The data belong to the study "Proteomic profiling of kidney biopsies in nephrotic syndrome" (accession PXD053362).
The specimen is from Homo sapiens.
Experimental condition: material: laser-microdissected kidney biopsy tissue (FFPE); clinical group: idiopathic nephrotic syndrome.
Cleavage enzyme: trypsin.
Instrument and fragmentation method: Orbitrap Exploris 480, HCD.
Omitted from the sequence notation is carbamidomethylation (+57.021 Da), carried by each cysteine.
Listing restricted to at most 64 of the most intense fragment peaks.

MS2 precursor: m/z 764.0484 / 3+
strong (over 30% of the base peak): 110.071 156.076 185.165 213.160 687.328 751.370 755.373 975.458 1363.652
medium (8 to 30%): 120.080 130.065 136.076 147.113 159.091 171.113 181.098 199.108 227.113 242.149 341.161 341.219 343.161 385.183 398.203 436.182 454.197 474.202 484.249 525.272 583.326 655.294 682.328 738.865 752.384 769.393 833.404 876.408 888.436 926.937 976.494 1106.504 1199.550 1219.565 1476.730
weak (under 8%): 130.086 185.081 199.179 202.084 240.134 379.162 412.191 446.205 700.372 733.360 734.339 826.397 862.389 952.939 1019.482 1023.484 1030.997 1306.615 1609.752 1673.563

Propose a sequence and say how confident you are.
VIQPTSGMIGSLSMHPELANAH (very strong)

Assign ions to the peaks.
185.165  a2
156.076  y1
751.370  y7
110.071  H immonium
213.160  b2
1363.652  y13
975.458  y19^2
341.219  b3
682.328  y13^2
227.113  y2
1106.504  y10
1476.730  y14
876.408  y17^2
474.202  internal-PTSGM
242.149  internal-IQ
888.436  y8
926.937  y18^2
171.113  internal-IG
199.108  internal-PT
341.161  y3
738.865  y14^2
181.098  internal-PT-H2O
525.272  y5
1219.565  y11
343.161  internal-PTSG
734.339  y7-NH3
1030.997  y20-NH3^2
412.191  y4
1306.615  y12
733.360  y7-H2O
1019.482  y9

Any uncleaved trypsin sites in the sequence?
Zero.